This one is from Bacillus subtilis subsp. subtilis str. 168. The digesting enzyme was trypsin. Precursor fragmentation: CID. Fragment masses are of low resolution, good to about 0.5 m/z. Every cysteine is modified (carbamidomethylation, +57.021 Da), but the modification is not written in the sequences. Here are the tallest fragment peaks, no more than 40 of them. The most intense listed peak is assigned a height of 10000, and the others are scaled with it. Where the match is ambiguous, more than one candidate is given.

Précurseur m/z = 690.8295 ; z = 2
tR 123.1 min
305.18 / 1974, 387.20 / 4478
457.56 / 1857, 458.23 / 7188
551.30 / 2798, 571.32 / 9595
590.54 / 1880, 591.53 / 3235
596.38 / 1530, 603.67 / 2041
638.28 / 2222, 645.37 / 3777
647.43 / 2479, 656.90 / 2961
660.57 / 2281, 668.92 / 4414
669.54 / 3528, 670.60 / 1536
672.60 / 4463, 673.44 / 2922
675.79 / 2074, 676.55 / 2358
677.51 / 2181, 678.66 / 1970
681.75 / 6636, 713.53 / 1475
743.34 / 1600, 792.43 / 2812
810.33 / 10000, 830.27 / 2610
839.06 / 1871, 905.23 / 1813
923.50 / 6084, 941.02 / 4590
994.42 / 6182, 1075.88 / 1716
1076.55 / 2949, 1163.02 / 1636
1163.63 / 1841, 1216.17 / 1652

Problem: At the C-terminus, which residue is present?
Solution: That is lysine (K).

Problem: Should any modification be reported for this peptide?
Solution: Yes, as follows: carbamylation on the N-terminus.

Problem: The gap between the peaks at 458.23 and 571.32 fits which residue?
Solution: Subtraction gives 113.09, which matches the residue mass of leucine or isoleucine (L/I) (113.08).

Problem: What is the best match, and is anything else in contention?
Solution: [Carbamyl]-MLVAIDGSDMSAK
Probability correct: 0.90

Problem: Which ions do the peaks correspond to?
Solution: 305.18: y3 +SAK | 551.30: y5 +DM | 638.28: y6 +S | 810.33: y8 +DG | 923.50: y9 +I | 994.42: y10 +A | 387.20: b3 +[Carbamyl]-MLV | 458.23: b4 +A | 571.32: b5 +I | 743.34: b7 +DG | 830.27: b8 +S | 1076.55: b10 +DM | 1163.63: b11 +S | 681.75: prec-H2O^2+

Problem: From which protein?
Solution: Universal stress protein YxiE (yxiE, P42297), residues 5 to 17.

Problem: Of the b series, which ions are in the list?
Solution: b3, b4, b5, b7, b8, b10 and b11.